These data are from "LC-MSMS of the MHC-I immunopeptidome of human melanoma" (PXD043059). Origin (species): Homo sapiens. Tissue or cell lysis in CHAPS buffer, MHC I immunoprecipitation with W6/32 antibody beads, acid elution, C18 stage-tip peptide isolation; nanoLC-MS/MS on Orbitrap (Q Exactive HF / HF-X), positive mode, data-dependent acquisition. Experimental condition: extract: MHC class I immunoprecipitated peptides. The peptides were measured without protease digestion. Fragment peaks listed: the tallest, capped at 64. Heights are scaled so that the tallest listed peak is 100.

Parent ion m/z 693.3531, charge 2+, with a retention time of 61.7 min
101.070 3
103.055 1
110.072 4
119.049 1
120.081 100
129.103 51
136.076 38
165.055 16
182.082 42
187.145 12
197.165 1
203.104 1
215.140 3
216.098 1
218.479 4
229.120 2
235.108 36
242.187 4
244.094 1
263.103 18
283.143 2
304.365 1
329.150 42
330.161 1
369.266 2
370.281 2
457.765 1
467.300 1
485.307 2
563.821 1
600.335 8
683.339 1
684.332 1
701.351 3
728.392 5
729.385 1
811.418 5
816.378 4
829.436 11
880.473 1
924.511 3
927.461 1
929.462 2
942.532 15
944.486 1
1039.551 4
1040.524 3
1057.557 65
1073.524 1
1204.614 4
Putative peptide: KLKDDQTLDFY
Confidence: confident, 99%
Lower-ranked matches: none
Modified residues: none | Formula: C63H96N14O21 | Calculated mass: 1384.6874 Da | Bonds covered: 9 of 10 | Protein match: Ubiquitin-like protein 7 (UBL7, Q96S82) | Species: Homo sapiens
Assignments:
ion	m/z
imm. Q	101.070
imm. F	120.081
imm. Y	136.076
y1+	182.082
int TL-CO	187.145
int TL	215.140
int DQ-CO	216.098
int LD	229.120
int DF-CO	235.108
b2+	242.187
int DQ	244.094
int DF	263.103
y2+	329.150
b3+	370.281
b4-H2O+	467.300
b4+	485.307
b5+	600.335
precursor-H2O++	684.332
b6+	728.392
b7-H2O+	811.418
b7+	829.436
b8-H2O+	924.511
b8+	942.532
b9-H2O+	1039.551
b9-NH3+	1040.524
b9+	1057.557
b10+	1204.614